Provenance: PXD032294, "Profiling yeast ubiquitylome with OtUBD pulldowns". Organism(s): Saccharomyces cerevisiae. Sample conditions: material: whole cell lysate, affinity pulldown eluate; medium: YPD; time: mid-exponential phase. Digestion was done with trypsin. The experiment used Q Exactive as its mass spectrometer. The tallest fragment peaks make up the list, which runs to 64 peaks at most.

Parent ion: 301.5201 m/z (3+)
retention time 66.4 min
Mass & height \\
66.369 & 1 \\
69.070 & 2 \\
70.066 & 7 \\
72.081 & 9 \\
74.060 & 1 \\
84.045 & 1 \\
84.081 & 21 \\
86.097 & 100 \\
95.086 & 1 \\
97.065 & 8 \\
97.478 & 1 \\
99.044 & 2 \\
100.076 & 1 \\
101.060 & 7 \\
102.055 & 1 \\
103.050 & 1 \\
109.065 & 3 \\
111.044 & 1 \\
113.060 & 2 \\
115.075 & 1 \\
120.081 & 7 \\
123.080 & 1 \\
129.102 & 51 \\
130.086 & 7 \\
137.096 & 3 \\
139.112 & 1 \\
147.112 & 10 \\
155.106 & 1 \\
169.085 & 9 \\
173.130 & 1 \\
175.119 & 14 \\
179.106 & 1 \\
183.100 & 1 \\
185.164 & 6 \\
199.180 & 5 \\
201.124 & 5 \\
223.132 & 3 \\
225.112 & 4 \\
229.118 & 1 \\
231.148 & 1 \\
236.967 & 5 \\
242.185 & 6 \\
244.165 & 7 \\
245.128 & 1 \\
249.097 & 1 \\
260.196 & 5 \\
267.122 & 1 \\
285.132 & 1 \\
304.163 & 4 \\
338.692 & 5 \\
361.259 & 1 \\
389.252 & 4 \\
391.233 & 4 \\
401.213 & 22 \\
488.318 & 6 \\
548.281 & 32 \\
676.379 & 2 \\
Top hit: LLKFPER, probability 0.98
Chemical formula: C43H71N11O10
Theoretical neutral mass: 901.5385 Da
Intensity explained: 56%
Protein's organism: Saccharomyces cerevisiae
Ions assigned: immonium P at 70.066, immonium E-H2O at 84.045, immonium K-NH3 at 84.081, immonium L/I at 86.097, immonium E at 102.055, immonium F at 120.081, y1 at 175.119, a2 at 199.180, internal-LK at 242.185, internal-FP at 245.128, y2 at 304.163, y5++ at 338.692, internal-LKF at 389.252, y3 at 401.213, y4 at 548.281, y5 at 676.379